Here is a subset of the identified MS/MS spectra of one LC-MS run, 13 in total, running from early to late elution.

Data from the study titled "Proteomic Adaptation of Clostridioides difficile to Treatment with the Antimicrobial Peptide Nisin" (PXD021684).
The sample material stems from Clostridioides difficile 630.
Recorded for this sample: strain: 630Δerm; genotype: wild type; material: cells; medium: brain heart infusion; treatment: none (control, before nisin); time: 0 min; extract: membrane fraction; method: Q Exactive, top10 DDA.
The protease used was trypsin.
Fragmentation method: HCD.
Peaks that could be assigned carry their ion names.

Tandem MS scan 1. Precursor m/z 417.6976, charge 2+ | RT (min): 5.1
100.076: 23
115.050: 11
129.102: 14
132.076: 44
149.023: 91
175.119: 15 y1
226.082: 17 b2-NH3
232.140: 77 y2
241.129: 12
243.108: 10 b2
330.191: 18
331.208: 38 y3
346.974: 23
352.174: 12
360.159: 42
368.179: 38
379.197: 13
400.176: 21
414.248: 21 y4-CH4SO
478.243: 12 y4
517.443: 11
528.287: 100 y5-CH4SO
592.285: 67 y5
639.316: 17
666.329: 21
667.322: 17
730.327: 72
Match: NQNM(+15.99)VGR 0.99
PTMs: oxidation on M4; Calculated mass: 833.3814 Da; Backbone bonds with an ion: 5 of 6; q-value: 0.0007; From protein: Membrane protein (CD630_00300, Q18CB5); Position in protein: 338-344; Organism: Clostridioides difficile; Observed mass: 833.381 Da

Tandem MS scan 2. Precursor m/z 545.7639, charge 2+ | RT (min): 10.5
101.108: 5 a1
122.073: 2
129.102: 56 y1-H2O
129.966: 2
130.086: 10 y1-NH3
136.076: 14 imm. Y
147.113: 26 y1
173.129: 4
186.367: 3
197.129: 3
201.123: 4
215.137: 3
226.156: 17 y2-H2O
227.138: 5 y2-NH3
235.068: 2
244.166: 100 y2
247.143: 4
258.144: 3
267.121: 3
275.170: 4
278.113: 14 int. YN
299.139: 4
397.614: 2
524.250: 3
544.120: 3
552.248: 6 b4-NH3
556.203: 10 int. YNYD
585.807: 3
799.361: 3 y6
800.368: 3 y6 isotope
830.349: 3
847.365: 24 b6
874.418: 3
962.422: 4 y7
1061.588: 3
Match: KYYNYDPK 0.98
PTMs: none; Calculated mass: 1089.5131 Da; Backbone bonds with an ion: 4 of 7; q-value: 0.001; From protein: Transporter gate domain protein (CD630_05190, Q188W4); Position in protein: 188-195; Organism: Clostridioides difficile; Observed mass: 1089.513 Da

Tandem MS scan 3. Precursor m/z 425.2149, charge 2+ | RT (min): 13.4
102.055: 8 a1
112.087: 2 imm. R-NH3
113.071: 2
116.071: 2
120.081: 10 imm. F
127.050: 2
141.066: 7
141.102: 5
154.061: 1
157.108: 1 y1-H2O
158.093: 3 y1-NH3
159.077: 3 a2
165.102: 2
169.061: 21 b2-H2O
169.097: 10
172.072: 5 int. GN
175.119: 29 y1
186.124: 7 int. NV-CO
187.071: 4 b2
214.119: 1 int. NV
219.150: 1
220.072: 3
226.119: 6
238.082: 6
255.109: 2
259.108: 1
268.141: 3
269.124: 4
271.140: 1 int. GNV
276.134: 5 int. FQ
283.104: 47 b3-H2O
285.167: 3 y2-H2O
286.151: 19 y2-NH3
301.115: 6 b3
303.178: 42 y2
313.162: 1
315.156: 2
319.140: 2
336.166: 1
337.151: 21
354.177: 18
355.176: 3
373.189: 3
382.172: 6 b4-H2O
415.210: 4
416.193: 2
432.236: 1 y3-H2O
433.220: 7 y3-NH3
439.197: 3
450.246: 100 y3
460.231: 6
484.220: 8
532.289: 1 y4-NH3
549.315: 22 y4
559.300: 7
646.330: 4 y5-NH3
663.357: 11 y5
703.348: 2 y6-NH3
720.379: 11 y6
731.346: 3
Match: EGNVFQR 0.99
PTMs: none; Calculated mass: 848.4141 Da; Backbone bonds with an ion: 6 of 6; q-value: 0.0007; From protein: Membrane protein (CD630_17680, Q186X8); Position in protein: 200-206; Organism: Clostridioides difficile; Observed mass: 848.415 Da

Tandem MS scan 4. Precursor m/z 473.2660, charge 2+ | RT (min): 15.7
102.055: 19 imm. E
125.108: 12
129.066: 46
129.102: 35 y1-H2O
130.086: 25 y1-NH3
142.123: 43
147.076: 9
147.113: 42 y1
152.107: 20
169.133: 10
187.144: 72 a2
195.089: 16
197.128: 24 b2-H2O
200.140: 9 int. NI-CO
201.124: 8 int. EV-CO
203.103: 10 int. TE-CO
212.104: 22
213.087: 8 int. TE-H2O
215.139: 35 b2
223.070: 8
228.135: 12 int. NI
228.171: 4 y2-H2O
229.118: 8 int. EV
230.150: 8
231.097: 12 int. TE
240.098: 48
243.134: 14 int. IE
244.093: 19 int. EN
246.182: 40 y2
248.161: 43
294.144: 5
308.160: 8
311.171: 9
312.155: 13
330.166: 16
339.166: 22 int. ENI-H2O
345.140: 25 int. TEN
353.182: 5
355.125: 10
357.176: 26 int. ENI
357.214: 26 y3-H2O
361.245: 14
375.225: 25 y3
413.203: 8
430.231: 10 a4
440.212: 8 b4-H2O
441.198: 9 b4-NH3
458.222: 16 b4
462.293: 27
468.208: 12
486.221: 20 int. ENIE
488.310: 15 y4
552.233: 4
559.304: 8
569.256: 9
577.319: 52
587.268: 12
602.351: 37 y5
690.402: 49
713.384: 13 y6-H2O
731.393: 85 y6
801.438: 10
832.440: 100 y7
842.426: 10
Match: LTENIEVK 0.99
PTMs: none; Calculated mass: 944.5179 Da; Backbone bonds with an ion: 7 of 7; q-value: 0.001; Observed mass: 944.517 Da

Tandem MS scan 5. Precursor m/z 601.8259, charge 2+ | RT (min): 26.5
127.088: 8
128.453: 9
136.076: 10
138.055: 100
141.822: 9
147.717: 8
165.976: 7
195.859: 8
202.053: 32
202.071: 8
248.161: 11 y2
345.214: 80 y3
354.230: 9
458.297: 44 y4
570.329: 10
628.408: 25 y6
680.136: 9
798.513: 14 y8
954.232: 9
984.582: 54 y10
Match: AM(+15.99)GEGIAVLPTK 0.99
PTMs: oxidation on M2; Calculated mass: 1201.6377 Da; Backbone bonds with an ion: 6 of 11; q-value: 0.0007; From protein: PTS system, beta-glucoside-specific IIABC component, bglF1 (bglF1, X1W3M2); Position in protein: 499-510; Organism: Clostridioides difficile; Observed mass: 1201.637 Da

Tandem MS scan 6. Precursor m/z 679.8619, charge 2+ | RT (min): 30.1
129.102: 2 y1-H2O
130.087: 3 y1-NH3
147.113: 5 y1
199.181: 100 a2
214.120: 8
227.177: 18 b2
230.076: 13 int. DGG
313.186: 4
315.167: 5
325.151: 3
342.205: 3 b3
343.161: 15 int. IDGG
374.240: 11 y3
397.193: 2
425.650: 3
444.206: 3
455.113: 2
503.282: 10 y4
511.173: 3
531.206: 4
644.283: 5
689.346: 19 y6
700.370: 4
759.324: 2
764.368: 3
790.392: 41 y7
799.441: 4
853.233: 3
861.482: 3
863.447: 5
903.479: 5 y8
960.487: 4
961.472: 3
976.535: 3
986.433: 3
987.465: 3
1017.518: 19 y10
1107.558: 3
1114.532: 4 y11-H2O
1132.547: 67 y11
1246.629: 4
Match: LIDGGITGEENIK 0.99
PTMs: none; Calculated mass: 1357.7089 Da; Backbone bonds with an ion: 8 of 12; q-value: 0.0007; From protein: Probable transporter (CD630_13850, Q18BQ2); Position in protein: 215-227; Organism: Clostridioides difficile; Observed mass: 1357.709 Da

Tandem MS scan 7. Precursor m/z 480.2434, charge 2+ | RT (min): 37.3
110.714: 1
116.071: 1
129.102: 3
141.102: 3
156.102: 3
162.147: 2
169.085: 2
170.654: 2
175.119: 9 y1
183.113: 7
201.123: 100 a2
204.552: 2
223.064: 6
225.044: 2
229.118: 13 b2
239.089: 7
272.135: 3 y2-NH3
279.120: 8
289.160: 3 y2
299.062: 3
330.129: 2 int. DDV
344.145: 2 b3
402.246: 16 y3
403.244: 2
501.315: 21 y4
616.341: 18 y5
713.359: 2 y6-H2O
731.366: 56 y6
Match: DLDDVLNR 0.99
PTMs: none; Calculated mass: 958.4720 Da; Backbone bonds with an ion: 6 of 7; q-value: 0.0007; From protein: Phage protein (CD630_09050, Q18A99); Position in protein: 417-424; Organism: Clostridioides difficile; Observed mass: 958.472 Da

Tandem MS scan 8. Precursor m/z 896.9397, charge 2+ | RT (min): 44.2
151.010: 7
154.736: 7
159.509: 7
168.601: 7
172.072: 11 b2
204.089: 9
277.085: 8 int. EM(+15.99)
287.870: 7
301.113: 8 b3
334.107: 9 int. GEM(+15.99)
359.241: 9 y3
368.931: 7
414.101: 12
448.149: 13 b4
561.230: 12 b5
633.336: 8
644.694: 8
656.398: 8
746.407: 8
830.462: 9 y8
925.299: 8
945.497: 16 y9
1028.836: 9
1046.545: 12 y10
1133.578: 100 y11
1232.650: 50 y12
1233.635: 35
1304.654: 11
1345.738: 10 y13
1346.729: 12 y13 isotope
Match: NGEM(+15.99)LVSTDVVTGDLAR 0.99
PTMs: oxidation on M4; Calculated mass: 1791.8673 Da; Backbone bonds with an ion: 9 of 16; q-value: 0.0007; From protein: L,D-TPase catalytic domain-containing protein (CD630_29630, Q184F4); Position in protein: 366-382; Organism: Clostridioides difficile; Observed mass: 1791.865 Da

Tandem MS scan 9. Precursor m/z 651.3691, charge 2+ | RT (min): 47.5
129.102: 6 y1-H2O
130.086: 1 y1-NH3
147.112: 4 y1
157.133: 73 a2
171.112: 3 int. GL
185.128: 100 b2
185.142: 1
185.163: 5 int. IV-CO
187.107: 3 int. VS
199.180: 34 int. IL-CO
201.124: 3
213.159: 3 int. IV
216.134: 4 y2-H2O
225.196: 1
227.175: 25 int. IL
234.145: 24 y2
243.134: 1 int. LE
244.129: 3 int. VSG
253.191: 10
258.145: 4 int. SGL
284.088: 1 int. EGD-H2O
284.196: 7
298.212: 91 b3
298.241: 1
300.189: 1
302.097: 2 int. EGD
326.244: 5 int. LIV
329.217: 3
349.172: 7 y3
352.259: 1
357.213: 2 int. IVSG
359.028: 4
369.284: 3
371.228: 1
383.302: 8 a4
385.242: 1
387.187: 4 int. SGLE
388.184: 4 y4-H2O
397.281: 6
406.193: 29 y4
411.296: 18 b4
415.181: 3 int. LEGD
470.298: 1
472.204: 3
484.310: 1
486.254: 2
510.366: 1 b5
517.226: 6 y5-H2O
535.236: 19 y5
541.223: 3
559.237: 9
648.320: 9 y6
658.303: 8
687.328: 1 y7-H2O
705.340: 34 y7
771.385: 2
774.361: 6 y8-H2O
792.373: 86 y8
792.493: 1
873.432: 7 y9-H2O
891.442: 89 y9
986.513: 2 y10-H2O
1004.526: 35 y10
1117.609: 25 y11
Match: AILIVSGLEGDSK 0.99
PTMs: none; Calculated mass: 1300.7238 Da; Backbone bonds with an ion: 11 of 12; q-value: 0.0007; From protein: ABC-type transport system, multidrug-family ATP-binding/permease (CD630_22110, Q186A1); Position in protein: 125-137; Organism: Clostridioides difficile; Observed mass: 1300.724 Da

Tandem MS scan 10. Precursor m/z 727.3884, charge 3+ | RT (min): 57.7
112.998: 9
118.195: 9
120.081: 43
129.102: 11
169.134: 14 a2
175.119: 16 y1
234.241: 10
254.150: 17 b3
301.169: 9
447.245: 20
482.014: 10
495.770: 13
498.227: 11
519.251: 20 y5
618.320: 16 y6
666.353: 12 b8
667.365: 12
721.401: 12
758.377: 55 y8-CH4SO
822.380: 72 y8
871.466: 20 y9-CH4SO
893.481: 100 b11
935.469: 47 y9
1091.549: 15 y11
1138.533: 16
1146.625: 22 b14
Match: VPGGIGNAVAGPVGVIGM(+15.99)VSDAAR 0.90
PTMs: oxidation on M18; Calculated mass: 2179.1419 Da; Backbone bonds with an ion: 10 of 23; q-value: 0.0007; From protein: Zinc metalloprotease (CD630_21290, Q185R9); Position in protein: 231-254; Organism: Clostridioides difficile; Observed mass: 2179.143 Da

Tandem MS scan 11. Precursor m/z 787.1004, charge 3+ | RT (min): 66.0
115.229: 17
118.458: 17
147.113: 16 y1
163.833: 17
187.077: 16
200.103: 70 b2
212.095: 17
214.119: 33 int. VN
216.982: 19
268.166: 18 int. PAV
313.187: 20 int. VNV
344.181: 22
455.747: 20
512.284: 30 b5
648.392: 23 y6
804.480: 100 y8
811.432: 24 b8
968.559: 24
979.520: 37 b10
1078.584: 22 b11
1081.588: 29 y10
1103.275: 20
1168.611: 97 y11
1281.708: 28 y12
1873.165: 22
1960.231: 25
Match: AQVNVIADPAVLSNYGVSLSTIK 0.90
PTMs: none; Calculated mass: 2358.2795 Da; Backbone bonds with an ion: 10 of 22; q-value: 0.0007; From protein: Multidrug efflux pump (CD630_24070, Q181Y9); Position in protein: 183-205; Organism: Clostridioides difficile; Observed mass: 2358.279 Da

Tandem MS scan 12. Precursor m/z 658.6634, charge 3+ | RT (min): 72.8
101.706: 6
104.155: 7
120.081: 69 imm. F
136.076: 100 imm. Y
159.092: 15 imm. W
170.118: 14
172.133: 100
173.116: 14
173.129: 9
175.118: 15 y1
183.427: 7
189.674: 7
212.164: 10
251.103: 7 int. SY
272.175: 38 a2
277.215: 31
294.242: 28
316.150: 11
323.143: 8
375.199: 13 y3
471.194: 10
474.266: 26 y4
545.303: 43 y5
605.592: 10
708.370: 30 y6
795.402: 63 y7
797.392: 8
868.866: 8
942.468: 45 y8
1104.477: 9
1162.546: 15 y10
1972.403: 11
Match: WISSAGPLGYFSYAVAER 0.90
PTMs: none; Calculated mass: 1972.9683 Da; Backbone bonds with an ion: 8 of 17; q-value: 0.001; From protein: PTS system, glucose-like IIBC component (CD630_30300, Q184L8); Position in protein: 210-227; Organism: Clostridioides difficile; Observed mass: 1972.968 Da

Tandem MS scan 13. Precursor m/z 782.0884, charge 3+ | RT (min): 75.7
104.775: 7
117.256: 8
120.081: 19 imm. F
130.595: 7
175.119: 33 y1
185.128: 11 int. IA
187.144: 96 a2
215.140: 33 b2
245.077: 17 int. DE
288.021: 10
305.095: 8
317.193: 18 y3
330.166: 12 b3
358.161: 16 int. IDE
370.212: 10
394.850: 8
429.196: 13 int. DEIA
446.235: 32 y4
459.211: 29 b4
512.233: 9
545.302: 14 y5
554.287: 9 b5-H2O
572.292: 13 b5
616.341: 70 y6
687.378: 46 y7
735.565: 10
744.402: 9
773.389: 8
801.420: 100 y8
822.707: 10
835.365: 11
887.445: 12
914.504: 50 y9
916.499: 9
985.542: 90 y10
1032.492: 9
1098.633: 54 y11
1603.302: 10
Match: TIDEIAFQTNILALNAAVEAAR 0.99
PTMs: none; Calculated mass: 2343.2434 Da; Backbone bonds with an ion: 14 of 21; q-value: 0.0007; From protein: Methyl-accepting chemotaxis receptor,MCP family (CD630_05380, Q188Y1); Position in protein: 406-427; Organism: Clostridioides difficile; Observed mass: 2343.243 Da